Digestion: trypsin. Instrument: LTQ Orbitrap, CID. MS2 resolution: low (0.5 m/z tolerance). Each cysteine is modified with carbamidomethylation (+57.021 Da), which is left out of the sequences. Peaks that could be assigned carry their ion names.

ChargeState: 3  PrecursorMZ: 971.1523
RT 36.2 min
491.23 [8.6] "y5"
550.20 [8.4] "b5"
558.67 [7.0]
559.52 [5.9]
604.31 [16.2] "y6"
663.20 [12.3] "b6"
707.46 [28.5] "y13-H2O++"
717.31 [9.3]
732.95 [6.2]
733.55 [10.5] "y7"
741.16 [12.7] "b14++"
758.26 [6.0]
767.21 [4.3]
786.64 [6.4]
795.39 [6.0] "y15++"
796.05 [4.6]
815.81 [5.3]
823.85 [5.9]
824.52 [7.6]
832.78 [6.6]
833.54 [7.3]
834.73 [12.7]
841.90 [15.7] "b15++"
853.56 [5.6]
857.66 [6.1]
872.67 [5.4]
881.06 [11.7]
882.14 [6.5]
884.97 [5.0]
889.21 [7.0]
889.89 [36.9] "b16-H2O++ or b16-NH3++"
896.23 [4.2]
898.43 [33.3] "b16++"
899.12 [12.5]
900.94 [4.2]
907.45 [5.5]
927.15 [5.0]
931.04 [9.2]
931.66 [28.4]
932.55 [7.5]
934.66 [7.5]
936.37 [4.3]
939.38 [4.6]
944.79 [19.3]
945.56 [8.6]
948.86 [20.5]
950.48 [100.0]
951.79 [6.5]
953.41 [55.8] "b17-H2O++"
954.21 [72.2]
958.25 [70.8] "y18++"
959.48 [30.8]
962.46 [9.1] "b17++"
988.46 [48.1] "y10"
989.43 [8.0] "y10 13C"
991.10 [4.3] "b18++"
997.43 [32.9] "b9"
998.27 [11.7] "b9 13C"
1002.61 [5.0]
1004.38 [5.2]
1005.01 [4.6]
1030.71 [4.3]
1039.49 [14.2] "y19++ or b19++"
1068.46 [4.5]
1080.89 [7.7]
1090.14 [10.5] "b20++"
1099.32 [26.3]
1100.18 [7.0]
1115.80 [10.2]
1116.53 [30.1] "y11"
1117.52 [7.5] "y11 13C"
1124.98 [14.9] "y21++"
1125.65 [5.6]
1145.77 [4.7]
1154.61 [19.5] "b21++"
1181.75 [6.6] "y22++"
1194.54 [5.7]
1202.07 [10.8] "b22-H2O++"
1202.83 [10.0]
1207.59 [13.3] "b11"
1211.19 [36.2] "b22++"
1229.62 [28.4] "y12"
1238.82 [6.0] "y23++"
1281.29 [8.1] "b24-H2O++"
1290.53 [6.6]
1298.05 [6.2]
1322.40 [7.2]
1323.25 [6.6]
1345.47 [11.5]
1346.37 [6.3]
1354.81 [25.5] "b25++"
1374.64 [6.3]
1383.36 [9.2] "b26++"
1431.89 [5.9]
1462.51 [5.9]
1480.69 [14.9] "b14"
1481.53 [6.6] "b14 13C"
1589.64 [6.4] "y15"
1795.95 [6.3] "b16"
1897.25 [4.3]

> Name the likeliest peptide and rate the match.
GHIQNIGNYPLDGTW(ox)IQGPTELGTEGK
Est. probability: 0.90

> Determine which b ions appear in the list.
b5, b6, b9, b11, b14, b15, b16, b17, b18, b20, b21, b22, b25 and b26.